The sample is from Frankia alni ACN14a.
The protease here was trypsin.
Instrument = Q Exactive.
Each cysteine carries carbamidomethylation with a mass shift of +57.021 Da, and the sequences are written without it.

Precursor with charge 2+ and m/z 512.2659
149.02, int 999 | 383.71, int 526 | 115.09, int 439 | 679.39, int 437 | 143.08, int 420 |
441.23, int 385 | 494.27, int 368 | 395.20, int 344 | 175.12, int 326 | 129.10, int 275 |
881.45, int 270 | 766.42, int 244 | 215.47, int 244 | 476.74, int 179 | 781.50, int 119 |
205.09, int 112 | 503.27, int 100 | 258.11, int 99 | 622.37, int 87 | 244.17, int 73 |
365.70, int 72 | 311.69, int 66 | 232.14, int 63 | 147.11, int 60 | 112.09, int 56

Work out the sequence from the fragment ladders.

In neutral form, the 2+ precursor at m/z 512.2659 has a mass of 1022.517 Da.

y series, reading in from the C-terminus, initial value water plus a proton (19.018):
y1 175.12: +156.10 = R
y2 232.14: +57.02 = G
y3 395.20: +163.06 = Y
y4 494.27: +99.07 = V
y5 622.37: +128.10 = K
y6 679.39: +57.02 = G
y7 766.42: +87.03 = S
y8 881.45: +115.03 = D
From the last y ion to the intact peptide (MH+): 142.07 = perhaps A + A

The b-ion series, read from the N-terminus, with a start of 1.007 (one proton):
b2 143.08: +142.07 = perhaps A + A
b3 258.11: +115.03 = D

So far the sequence reads [142.07 Da]DSGKVYGR, with masses in place of the unread parts.

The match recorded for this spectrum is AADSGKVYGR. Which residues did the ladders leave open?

142.07 Da is AA, whose residues add up to 142.074.
The whole peptide comes to 1022.515 Da, against 1022.517 measured.

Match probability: 99%
Interpreted peaks: immonium R-NH3 = 112.09, a2 = 115.09, b2 = 143.08, y1 = 175.12, y2 = 232.14, b3 = 258.11, y5 2+ = 311.69, y7 2+ = 383.71, y3 = 395.20, y8 2+ = 441.23, y9 2+ = 476.74, y4 = 494.27, precursor-H2O 2+ = 503.27, y5 = 622.37, y6 = 679.39, y7 = 766.42, y8 = 881.45